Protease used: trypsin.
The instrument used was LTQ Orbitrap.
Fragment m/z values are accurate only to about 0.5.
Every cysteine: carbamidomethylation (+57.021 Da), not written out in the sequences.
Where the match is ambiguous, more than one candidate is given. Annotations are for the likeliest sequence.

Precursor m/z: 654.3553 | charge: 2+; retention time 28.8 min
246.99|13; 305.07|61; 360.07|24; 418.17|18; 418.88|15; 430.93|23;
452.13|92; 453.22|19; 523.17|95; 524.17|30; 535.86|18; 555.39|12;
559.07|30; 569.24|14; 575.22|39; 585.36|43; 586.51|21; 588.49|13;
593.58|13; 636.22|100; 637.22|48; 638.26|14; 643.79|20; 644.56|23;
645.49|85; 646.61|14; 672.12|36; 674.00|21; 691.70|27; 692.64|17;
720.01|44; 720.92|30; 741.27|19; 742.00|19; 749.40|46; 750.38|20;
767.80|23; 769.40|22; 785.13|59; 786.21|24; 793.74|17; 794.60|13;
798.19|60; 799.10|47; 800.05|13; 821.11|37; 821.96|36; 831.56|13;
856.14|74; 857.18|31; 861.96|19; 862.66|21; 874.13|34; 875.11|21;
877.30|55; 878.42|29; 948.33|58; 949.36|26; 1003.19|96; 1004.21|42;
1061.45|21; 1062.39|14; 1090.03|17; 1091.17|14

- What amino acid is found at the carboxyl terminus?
  It is lysine (K).

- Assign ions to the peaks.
  246.99 b2, 305.07 y3, 360.07 b3, 430.93 b4, 452.13 y4, 453.22 y4 iso1, 523.17 y5, 524.17 y5 iso1, 559.07 b5, 636.22 y6, 637.22 y6 iso1, 645.49 precursor-H2O++, 672.12 b6, 749.40 y7, 750.38 y7 iso1, 785.13 b7, 786.21 b7 iso1, 856.14 b8, 857.18 b8 iso1, 877.30 y8, 878.42 y8 iso1, 948.33 y9, 949.36 y9 iso1, 1003.19 b9, 1004.21 b9 iso1, 1061.45 y10, 1062.39 y10 iso1

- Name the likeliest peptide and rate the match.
  MDIAQLLAFSAK
Probability correct: 99%

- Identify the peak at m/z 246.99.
  The peak at m/z 246.99 comes from b2, that is, the first 2 residues (MD), charge 1+.

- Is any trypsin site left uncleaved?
  There are none.

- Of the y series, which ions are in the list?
  y3, y4, y5, y6, y7, y8, y9 and y10.

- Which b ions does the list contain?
  b2, b3, b4, b5, b6, b7, b8 and b9.